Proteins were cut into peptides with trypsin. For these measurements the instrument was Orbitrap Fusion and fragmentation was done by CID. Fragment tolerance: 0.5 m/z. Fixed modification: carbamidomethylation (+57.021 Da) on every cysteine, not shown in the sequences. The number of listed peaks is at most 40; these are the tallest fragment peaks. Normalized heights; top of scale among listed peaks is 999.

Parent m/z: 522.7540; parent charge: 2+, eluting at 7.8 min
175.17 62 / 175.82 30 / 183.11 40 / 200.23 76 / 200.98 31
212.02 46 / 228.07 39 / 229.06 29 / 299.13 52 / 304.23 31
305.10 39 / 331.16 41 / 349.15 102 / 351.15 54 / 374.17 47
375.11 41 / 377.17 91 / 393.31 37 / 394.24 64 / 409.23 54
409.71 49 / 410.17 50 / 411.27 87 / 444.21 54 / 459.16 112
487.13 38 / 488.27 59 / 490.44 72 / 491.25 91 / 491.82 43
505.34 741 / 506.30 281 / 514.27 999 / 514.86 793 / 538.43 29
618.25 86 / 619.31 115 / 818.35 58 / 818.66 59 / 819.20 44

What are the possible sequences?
{"QVAQQDAER": "very strong, 99%"}

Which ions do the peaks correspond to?
175.17 y1
200.23 a2
228.07 b2
299.13 b3
304.23 y2
459.16 y8 2+
618.25 y5